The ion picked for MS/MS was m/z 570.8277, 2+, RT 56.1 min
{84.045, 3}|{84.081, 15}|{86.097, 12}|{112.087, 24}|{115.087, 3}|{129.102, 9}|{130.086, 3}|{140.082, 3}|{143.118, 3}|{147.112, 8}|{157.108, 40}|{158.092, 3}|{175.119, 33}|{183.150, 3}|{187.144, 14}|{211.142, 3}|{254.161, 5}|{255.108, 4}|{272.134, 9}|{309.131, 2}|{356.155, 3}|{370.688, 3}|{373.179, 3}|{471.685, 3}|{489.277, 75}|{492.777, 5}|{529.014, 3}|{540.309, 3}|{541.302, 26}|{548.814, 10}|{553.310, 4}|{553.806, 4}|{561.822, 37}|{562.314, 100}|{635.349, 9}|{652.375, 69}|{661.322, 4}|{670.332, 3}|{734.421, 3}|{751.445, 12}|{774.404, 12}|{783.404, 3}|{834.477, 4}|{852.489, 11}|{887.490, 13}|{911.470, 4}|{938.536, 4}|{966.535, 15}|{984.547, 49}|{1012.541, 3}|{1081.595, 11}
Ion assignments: 86.10 Imm-L/I, 112.09 Imm-R-17, 157.11 y1-18, 158.09 y1-17, 175.12 y1, 183.15 int(PL-28), 211.14 int(PL), 254.16 b2, 272.13 y2-17, 373.18 y3-17, 489.28 y4, 492.78 y9(2+), 561.82 precursor-18(2+), 562.31 precursor-17(2+), 635.35 b6-17, 652.38 b6, 661.32 y6, 734.42 b7-17, 751.45 b7, 774.40 y7, 834.48 b8-18, 852.49 b8, 887.49 y8, 938.54 a9, 966.54 b9, 984.55 y9
Call: RPLIGDVTNR
Chance of being right: 99%
Modifications: none
Chemical formula: C48H85N17O15
Precursor mass error: -0.2 ppm
Backbone bonds with an ion: 8 of 9
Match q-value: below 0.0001
From protein: Transcriptional activator of sulfur metabolism MET4 (MET4, P32389)
Organism: Saccharomyces cerevisiae

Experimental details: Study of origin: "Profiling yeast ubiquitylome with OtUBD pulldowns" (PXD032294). The sample was sourced from Saccharomyces cerevisiae. Enzyme used for proteolysis: trypsin. Run on Q Exactive.